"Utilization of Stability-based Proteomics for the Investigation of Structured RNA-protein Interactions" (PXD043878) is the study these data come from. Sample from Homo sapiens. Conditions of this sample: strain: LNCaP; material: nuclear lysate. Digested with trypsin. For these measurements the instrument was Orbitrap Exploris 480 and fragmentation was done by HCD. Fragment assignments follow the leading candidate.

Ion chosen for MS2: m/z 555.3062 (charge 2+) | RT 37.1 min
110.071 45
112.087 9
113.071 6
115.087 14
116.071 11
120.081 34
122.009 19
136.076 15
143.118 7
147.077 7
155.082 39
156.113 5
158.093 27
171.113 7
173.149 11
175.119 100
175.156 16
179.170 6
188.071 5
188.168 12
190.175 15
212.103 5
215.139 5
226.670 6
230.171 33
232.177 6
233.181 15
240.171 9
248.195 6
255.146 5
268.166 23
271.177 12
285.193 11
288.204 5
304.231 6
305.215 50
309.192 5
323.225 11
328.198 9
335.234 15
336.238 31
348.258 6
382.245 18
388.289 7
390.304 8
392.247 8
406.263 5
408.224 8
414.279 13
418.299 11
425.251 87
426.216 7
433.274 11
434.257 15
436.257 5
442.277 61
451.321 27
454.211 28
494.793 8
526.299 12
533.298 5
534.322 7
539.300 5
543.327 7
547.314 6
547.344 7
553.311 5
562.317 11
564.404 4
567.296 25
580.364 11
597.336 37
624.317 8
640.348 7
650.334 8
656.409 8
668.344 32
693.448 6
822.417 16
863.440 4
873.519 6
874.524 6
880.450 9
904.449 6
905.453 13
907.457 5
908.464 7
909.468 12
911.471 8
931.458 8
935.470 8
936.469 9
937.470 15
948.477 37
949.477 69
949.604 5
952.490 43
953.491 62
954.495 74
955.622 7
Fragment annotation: {"175.119": "y1", "288.204": "y2", "442.277": "y4", "543.327": "y5", "656.409": "y6", "454.211": "b1", "567.296": "b2", "668.344": "b3", "822.417": "b5", "158.093": "y1-NH3", "271.177": "y2-NH3", "328.198": "y3-NH3", "425.251": "y4-NH3", "526.299": "y5-NH3", "650.334": "b3-H2O", "426.216": "a1", "539.300": "a2", "640.348": "a3", "268.166": "int(PGI)", "112.087": "Imm-R-NH3", "305.215": "whole tag"}
Likeliest peptide: [TMTpro]-C[Methylthio]LTPGIR
Est. probability: 0.95
Modifications: a TMTpro tag on the N-terminus and methylthio (MMTS) blocking on C1; Elemental formula: C41[13C]7H85N11[15N]2O12S2; Monoisotopic mass: 1108.6058 Da; Intensity explained: 33%; Bond coverage: 5 of 6; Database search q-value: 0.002; Species: Homo sapiens; Neutral mass: 1108.598 Da